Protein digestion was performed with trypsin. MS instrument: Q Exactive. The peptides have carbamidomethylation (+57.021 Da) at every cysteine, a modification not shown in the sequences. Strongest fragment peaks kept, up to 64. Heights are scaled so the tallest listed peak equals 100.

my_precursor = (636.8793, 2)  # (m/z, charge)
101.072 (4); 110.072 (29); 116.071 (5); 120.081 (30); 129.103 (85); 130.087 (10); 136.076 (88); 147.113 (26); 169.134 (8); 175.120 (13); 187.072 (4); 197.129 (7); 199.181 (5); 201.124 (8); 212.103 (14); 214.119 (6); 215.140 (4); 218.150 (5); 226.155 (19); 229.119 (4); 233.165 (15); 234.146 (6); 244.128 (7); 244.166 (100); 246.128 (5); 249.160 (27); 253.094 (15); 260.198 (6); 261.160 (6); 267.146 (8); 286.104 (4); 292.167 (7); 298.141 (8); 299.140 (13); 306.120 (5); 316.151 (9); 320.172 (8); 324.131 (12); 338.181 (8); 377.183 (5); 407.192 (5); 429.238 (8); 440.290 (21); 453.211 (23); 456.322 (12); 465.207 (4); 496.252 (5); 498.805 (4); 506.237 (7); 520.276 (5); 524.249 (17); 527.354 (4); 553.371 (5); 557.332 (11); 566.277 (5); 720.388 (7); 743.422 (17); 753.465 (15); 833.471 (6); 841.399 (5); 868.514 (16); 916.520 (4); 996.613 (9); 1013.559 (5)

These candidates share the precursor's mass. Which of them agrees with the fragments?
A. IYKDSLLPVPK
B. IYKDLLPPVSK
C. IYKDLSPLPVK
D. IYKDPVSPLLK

A, IYKDSLLPVPK. Matching b and y ions: 10 for A, 6 for B, 8 for C and 7 for D.

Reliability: 99%
Annotated peaks:
244.166	y2+
136.076	Y immonium
129.103	y1-H2O+
249.160	a2+
147.113	y1+
440.290	y4+
226.155	y2-H2O+
868.514	y8+
130.087	y1-NH3+
316.151	internal DSL
996.613	y9+
429.238	internal DSLL
298.141	internal DSL-H2O
720.388	b6+
833.471	b7+
553.371	y5+
520.276	b4+
407.192	internal YKD
498.805	y9++